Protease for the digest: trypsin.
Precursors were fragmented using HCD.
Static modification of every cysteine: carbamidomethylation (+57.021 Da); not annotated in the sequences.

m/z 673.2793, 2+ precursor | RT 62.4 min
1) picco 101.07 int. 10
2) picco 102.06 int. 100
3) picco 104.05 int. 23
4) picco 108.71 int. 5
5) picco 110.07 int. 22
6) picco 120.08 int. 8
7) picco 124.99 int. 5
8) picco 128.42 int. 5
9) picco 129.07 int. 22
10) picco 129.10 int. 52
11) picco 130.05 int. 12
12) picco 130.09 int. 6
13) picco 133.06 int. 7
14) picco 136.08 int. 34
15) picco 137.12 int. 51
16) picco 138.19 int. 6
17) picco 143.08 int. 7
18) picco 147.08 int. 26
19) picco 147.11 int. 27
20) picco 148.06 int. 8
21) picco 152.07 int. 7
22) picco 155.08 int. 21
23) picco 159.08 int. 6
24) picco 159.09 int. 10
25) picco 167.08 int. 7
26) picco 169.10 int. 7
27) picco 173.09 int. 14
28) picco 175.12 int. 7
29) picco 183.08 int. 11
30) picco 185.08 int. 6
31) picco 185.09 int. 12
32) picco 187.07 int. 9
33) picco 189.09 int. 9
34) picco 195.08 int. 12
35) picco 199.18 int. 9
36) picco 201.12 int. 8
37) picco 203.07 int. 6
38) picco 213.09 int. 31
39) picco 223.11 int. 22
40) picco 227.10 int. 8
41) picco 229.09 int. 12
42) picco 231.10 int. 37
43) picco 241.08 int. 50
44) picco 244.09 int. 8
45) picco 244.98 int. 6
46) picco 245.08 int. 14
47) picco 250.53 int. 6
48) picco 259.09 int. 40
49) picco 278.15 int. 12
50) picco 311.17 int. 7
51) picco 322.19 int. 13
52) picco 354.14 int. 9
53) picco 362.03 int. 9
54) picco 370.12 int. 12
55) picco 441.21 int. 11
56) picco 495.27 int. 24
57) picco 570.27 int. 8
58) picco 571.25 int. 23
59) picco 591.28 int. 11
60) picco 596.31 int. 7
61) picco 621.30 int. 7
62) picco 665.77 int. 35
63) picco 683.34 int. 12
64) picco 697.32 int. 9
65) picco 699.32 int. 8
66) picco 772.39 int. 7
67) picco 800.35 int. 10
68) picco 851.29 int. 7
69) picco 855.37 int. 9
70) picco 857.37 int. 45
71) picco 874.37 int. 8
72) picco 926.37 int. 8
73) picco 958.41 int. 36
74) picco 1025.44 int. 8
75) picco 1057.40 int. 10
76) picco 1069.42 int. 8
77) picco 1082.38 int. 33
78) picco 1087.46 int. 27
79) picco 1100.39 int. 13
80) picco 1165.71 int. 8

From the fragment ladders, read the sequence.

Converting the precursor at m/z 673.2793 (2+) to neutral mass gives 1344.544 Da.

y series, C-terminal end first, starting from the mass of water plus a proton (19.018):
y1 147.11: +128.09 = K
y2 278.15: +131.04 = M
y3 441.21: +163.06 = Y
y 800.35: +359.14 = an unread stretch
y 857.37: +57.02 = G
y 958.41: +101.04 = T
y 1087.46: +129.05 = E
Subtract the last y ion from the whole peptide (MH+): 258.09 = a gap consistent with E + E

These steps get as far as {258.09}ETG{359.14}YMK, leaving the gaps open.

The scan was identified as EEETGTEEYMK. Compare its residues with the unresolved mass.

Gap 258.09 -> EE (258.085)
Gap 359.14 -> TEE (359.133)
The peptide's calculated mass is 1344.539 Da.

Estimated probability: 99%
Assigned peaks:
ion	m/z
y1	147.11
y2	278.15
y3	441.21
y6	800.35
y7	857.37
y8	958.41
y9	1087.46
b2	259.09
y1-H2O	129.10
y1-NH3	130.09
b2-H2O	241.08
b3-H2O	370.12
a1	102.06
a2	231.10
imm. M	104.05
imm. Y	136.08